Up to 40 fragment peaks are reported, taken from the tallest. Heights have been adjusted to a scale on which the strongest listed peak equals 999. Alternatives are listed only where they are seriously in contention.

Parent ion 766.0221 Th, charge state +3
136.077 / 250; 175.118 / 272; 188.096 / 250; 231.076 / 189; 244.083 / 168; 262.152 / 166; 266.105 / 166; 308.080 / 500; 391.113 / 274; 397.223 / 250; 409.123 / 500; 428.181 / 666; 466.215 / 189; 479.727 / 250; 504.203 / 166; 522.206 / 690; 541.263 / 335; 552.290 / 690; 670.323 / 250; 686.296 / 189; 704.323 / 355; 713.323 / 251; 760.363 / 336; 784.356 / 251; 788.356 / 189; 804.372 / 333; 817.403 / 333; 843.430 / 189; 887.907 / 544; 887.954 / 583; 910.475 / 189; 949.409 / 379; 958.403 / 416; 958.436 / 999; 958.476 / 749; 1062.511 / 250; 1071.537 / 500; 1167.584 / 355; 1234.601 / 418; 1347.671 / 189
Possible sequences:
* C[Carbamidomethyl]M[Oxidation]TIPSDQLYLPGHDYVDR - 0.90
Modifications: carbamidomethylation on C1 and oxidation on M2 | Molecular formula: C99H150N26O33S2 | Error: +6.3 ppm | Neutral mass: 2295.044 Da | Stretches of unproven order: C1-T3, P5-Q8, P12-G13, H14-D18
Peak annotations: [(136.077, "immonium Y"), (175.118, "y1"), (391.113, "b3-H2O"), (409.123, "b3"), (428.181, "int PSDQ"), (479.727, "y8(2+)"), (504.203, "b4-H2O"), (522.206, "b4"), (541.263, "int PSDQL"), (704.323, "int PSDQLY"), (804.372, "y6"), (887.907, "y15(2+)"), (958.436, "y8"), (1071.537, "y9"), (1234.601, "y10"), (1347.671, "y11")]

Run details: Species of origin: Escherichia coli. Sample conditions: extract: phosphopeptide enrichment. The enzyme used for digestion was trypsin. MS used: TripleTOF 5600.